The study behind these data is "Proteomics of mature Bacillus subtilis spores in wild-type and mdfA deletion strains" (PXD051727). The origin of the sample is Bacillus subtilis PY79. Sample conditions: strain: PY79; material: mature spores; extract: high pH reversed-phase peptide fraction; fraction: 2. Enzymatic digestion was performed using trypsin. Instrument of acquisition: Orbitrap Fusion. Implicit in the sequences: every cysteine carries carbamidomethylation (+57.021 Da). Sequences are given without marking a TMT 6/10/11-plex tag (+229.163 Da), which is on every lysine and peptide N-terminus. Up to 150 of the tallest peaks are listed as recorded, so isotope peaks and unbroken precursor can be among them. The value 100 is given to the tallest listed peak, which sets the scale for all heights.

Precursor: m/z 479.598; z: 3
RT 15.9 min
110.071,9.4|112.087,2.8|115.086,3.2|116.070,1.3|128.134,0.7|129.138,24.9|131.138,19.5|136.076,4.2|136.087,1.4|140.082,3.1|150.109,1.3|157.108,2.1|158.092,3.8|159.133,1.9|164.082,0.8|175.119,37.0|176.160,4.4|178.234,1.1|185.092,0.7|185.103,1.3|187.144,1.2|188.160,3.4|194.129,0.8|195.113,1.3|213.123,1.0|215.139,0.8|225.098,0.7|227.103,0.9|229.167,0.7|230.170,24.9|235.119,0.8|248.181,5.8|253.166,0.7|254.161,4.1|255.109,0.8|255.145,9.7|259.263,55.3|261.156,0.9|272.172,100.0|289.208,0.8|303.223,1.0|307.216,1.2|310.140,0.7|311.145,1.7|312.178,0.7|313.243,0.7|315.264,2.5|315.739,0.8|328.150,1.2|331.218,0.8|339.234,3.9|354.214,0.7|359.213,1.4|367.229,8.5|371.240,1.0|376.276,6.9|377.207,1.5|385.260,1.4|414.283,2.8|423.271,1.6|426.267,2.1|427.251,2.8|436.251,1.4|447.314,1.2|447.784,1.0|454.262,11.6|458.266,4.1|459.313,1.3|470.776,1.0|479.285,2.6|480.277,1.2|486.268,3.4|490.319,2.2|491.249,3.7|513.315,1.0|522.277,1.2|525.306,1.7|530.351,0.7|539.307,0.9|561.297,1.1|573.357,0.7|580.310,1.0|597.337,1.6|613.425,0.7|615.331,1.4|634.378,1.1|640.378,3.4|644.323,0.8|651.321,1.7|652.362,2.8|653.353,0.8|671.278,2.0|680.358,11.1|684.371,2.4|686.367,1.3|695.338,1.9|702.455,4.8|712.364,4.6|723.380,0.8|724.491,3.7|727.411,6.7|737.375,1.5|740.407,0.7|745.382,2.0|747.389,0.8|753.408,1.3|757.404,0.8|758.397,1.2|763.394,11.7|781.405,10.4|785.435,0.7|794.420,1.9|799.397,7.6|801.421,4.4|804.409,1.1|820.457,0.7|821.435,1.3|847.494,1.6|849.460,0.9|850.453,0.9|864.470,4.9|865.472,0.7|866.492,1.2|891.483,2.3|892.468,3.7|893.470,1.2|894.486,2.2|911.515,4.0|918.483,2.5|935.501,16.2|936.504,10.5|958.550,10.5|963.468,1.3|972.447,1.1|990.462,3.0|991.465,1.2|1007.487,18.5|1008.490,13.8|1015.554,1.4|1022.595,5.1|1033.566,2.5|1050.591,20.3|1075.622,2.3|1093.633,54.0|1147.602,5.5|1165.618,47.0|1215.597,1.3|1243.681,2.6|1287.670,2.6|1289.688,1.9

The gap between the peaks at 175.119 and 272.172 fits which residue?
The gap amounts to 97.053; the matching residue is proline (P) at residue mass 97.053.

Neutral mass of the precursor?
1435.772 Da, calculated as (m/z − 1.00728) × 3.

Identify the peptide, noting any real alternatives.
HSPETLRDPR
Estimated confidence: 99%

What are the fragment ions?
[(110.071, "Imm-H"), (112.087, "Imm-R-NH3"), (128.134, "reporter ion"), (129.138, "reporter ion"), (131.138, "reporter ion"), (157.108, "y1-H2O"), (158.092, "y1-NH3"), (175.119, "y1"), (185.092, "int(SP)"), (187.144, "int(TL-CO)"), (215.139, "int(TL)"), (227.103, "int(PE)"), (230.170, "whole tag"), (254.161, "y2-H2O"), (255.145, "y2-NH3"), (272.172, "y2"), (310.140, "int(PET-H2O)"), (328.150, "int(PET)"), (339.234, "a1"), (367.229, "b1"), (371.240, "int(TLR)"), (426.267, "a2"), (436.251, "b2-H2O"), (454.262, "b2"), (486.268, "int(TLRD)"), (597.337, "int(PETLR)"), (652.362, "a4"), (680.358, "b4"), (712.364, "int(PETLRD)"), (740.407, "y6-NH3"), (753.408, "a5"), (763.394, "b5-H2O"), (781.405, "b5"), (866.492, "a6"), (894.486, "b6"), (1022.595, "a7"), (1033.566, "b7-NH3"), (1050.591, "b7"), (1147.602, "b8-H2O"), (1165.618, "b8")]

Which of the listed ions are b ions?
b1, b2, b4, b5, b6, b7 and b8.